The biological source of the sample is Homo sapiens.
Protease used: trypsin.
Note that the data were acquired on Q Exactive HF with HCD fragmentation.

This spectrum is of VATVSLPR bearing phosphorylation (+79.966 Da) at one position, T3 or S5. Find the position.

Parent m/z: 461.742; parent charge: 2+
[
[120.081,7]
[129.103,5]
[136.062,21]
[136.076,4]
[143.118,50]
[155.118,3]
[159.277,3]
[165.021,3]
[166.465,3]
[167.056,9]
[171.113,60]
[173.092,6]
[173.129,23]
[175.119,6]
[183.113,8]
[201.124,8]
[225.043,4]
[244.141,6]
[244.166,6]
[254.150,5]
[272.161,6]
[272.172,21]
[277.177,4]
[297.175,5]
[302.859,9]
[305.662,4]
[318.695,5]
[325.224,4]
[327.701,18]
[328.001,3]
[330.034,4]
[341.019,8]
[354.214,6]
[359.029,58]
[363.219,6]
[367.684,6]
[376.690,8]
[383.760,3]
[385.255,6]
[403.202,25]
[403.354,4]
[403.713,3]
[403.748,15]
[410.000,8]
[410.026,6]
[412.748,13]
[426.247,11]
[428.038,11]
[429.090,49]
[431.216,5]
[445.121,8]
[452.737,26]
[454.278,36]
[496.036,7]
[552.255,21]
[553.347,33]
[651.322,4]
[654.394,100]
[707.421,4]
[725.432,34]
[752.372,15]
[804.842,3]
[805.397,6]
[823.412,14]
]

The modified site is S5, giving VATVS(+79.97)LPR. For b3 at 272.161 and y4 at 552.255, S5 gives a match and placement on T3 gives none.

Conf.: 99%
Peak identities: 175.119 -> y1, 272.172 -> y2, 385.255 -> y3, 552.255 -> y4, 752.372 -> y6, 376.690 -> y6++, 823.412 -> y7, 171.113 -> b2, 272.161 -> b3, 454.278 -> y4-H3PO4, 553.347 -> y5-H3PO4, 277.177 -> y5-H3PO4++, 654.394 -> y6-H3PO4, 327.701 -> y6-H3PO4++, 367.684 -> y6-H2O++, 725.432 -> y7-H3PO4, 805.397 -> y7-H2O, 363.219 -> y7-H3PO4++, 403.202 -> y7-H2O++, 254.150 -> b3-H2O, 143.118 -> a2, 244.166 -> a3, 452.737 -> precursor-H2O++, 173.092 -> int(AT), 173.129 -> int(TV-CO), 183.113 -> int(TV-H2O), 201.124 -> int(TV)